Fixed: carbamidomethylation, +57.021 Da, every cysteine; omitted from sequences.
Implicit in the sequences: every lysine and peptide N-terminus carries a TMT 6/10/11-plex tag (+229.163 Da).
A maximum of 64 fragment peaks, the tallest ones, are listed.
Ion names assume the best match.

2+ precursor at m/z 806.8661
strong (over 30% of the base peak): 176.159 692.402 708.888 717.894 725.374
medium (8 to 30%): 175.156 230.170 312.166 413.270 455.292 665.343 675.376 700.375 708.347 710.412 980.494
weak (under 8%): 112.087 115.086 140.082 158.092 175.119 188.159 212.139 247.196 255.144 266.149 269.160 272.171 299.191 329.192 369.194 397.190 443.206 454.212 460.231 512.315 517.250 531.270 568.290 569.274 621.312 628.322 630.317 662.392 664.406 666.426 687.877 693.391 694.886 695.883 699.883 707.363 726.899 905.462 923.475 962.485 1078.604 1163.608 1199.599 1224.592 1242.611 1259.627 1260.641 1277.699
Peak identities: 175.119 y1 +R, 272.171 y2 +P, 329.192 y3 +G, 460.231 y4 +M, 531.270 y5 +A, 628.322 y6 +P, 725.374 y7 +P, 158.092 y1-NH3, 255.144 y2-NH3, 312.166 y3-NH3, 443.206 y4-NH3, 708.347 y7-NH3, 905.462 y9-H3PO4, 962.485 y10-H3PO4, 455.292 b2-H3PO4, 512.315 b3-H3PO4, 266.149 int(PPA), 397.190 int(PPAM), 454.212 int(PPAMG), 112.087 imm. R-NH3, 230.170 intact tag
Leading candidate: S(+79.97)RGPT(+79.97)PPAMGPR
Match probability: 99%
Chemical formula: C59[13C]4H108N19[15N]O23P2S
Matched intensity: 35%
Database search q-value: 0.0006
Source protein: MAP7 domain-containing protein 1 (MAP7D1, Q3KQU3)
Species: Homo sapiens
Precursor neutral mass: 1611.718 Da
Residues whose order the peaks leave open: S1-T5

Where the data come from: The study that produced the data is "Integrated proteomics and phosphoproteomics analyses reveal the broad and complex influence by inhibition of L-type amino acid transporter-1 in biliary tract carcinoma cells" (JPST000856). Species sampled: Homo sapiens. Experimental condition: strain: KKU-100; material: biliary tract cancer cells; extract: IMAC phosphopeptide enrichment. The protein sample was treated with trypsin for digestion. Tandem mass spectra were obtained on Q Exactive.